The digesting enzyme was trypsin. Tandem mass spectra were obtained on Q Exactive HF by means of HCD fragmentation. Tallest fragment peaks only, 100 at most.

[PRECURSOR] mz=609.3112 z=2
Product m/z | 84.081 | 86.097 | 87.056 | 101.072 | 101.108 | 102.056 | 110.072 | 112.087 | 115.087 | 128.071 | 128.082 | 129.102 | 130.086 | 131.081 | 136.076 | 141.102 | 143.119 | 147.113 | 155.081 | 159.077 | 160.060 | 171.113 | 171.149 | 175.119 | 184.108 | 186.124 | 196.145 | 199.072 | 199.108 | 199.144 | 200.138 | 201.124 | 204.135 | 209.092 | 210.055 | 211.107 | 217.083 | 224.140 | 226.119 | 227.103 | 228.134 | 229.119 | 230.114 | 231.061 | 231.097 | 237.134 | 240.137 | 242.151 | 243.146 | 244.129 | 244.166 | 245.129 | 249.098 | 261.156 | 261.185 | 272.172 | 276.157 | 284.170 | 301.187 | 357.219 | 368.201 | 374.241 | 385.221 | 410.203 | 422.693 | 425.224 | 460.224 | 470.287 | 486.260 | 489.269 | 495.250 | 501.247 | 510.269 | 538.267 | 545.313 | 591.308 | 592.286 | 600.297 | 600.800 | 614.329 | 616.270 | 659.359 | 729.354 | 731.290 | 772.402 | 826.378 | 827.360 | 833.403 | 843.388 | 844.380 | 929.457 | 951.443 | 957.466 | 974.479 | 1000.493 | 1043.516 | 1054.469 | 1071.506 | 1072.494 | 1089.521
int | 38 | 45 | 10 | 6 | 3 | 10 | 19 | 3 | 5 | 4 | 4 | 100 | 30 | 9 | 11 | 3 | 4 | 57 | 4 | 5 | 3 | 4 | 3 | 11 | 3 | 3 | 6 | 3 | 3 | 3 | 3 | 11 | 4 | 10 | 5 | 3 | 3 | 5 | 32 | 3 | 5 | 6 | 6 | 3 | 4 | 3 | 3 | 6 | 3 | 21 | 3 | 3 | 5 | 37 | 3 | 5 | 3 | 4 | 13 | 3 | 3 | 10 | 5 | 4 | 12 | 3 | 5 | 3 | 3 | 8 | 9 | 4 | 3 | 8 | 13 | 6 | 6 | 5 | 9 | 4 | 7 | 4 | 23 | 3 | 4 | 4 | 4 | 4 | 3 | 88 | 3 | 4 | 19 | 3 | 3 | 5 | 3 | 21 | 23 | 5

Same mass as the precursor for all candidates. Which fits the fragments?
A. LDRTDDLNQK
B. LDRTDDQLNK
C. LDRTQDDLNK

C - LDRTQDDLNK. Count the b and y ions that match: 7 for A, 12 for B and 14 for C.

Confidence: confident
What each peak is: 84.081 Imm-K-NH3, 86.097 Imm-L/I, 87.056 Imm-N, 101.072 Imm-Q, 101.108 Imm-K, 112.087 Imm-R-NH3, 129.102 y1-H2O, 130.086 y1-NH3, 147.113 y1, 200.138 int LN-CO, 201.124 a2, 211.107 b2-H2O, 228.134 int LN, 229.119 b2, 230.114 int TQ, 231.061 int DD, 243.146 y2-H2O, 244.129 y2-NH3, 261.156 y2, 374.241 y3, 385.221 b3, 422.693 b7 2+, 489.269 y4, 495.250 y8 2+, 600.297 precursor-H2O 2+, 600.800 precursor-NH3 2+, 614.329 b5, 729.354 b6, 826.378 b7-H2O, 827.360 b7-NH3, 833.403 y7, 844.380 b7, 957.466 b8, 1043.516 a9, 1054.469 b9-NH3, 1071.506 b9